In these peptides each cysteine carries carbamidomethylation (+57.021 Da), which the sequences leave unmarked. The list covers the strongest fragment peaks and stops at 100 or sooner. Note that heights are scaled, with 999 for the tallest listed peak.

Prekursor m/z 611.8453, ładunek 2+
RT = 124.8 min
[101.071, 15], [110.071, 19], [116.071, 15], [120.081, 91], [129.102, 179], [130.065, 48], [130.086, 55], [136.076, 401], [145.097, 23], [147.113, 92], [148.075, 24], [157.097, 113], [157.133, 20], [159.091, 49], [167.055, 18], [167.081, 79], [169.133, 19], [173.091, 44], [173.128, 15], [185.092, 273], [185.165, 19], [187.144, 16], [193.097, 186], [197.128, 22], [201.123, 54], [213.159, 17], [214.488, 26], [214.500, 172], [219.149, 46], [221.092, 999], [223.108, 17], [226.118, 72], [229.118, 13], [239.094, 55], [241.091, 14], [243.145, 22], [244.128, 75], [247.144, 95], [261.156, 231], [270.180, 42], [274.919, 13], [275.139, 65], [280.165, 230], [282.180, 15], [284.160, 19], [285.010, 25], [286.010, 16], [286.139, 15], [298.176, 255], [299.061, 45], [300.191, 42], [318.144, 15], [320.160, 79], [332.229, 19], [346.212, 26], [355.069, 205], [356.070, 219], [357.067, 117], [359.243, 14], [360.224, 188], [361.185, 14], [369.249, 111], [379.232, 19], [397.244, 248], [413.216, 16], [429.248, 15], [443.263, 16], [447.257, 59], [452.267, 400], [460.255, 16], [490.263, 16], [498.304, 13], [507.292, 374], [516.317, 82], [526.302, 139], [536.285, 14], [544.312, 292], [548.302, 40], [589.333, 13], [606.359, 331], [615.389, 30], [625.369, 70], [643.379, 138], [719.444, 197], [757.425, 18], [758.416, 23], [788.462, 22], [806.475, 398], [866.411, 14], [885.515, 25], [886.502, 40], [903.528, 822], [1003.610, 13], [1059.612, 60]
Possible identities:
* YGVPSLVFVNK 50%
* YGVPSIVFVNK 50%
The I/L forms fit the peaks equally well.
Measured neutral mass: 1221.676 Da
Marked peaks, taking the likeliest candidate: 120.081 (immonium F), 129.102 (y1-H2O), 130.086 (y1-NH3), 136.076 (immonium Y), 147.113 (y1), 157.097 (internal GV), 167.081 (internal PS-H2O), 169.133 (internal VP-CO), 173.128 (internal SL-CO), 185.092 (internal PS), 185.165 (internal LV-CO), 193.097 (a2), 197.128 (internal VP), 201.123 (internal SL), 213.159 (internal LV), 219.149 (internal VF-CO), 221.092 (b2), 243.145 (y2-H2O), 244.128 (y2-NH3), 247.144 (internal VF), 261.156 (y2), 280.165 (internal PSL-H2O), 282.180 (internal SLV-H2O), 284.160 (internal VPS), 298.176 (internal PSL), 300.191 (internal SLV), 320.160 (b3), 346.212 (internal VFV), 360.224 (y3), 361.185 (internal FVN), 397.244 (internal VPSL), 443.263 (y8-H2O^2+), 447.257 (internal SLVF), 452.267 (y8^2+), 460.255 (internal VFVN), 490.263 (y4-NH3), 507.292 (y4), 544.312 (internal PSLVF), 589.333 (y5-NH3), 606.359 (y5), 643.379 (internal PSLVFV), 719.444 (y6), 788.462 (y7-H2O), 806.475 (y7), 885.515 (y8-H2O), 886.502 (y8-NH3), 903.528 (y8), 1059.612 (y10)

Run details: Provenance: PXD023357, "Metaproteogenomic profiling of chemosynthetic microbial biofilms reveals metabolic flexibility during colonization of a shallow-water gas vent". Recorded for this sample: organism: microbial mat metagenome (Epsilon- and Gammaproteobacteria); material: filamentous microbial biofilm; setting: shallow-water marine gas vent, about 3 m depth; extract: total protein, Laemmli buffer and urea, in-gel trypsin digest; method: label-free nanoLC-MS/MS, C18, Q Exactive HF, data-dependent acquisition. Proteins were digested with trypsin.